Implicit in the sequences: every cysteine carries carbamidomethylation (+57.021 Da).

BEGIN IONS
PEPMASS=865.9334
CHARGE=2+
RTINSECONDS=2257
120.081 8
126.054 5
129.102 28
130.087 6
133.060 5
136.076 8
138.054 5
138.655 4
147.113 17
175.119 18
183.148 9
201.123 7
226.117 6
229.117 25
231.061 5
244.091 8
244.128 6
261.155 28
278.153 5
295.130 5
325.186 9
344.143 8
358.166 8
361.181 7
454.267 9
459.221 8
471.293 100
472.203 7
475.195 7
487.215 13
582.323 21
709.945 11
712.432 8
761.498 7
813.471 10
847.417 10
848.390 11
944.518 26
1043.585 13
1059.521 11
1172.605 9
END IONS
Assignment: IDDQSEVMTIQPINK [99%]
Molecular formula: C73H123N19O27S; Calculated mass: 1729.8557 Da; Share of listed intensity explained: 66%; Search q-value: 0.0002; Source protein: Reticulon-like protein (102656074, A0A7M7LMQ9); Residues: 104-118; Taxon: Apis mellifera; Measured neutral mass: 1729.852 Da; Order not shown by the fragments: I1-D2, S5-E6, I10-Q11, P12-I13
Labelled peaks: {"y1+ +K": 147.113, "y2+ +N": 261.155, "y4+ +PI": 471.293, "y6+ +IQ": 712.432, "y7+ +T": 813.471, "y8+ +M": 944.518, "y9+ +V": 1043.585, "b2+ +ID": 229.117, "b3+ +D": 344.143, "b4+ +Q": 472.203, "y1-H2O+": 129.102, "y1-NH3+": 130.087, "y2-NH3+": 244.128, "y4-NH3+": 454.267, "y5-NH3+": 582.323, "a2+": 201.123, "internal-QP": 226.117, "internal-DD": 231.061, "internal-DQ": 244.091, "internal-PIN": 325.186}

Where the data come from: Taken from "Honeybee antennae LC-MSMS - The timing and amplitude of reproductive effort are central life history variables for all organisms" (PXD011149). Source organism: Apis mellifera. The digest was prepared with trypsin. Mass spectrometer: Q Exactive.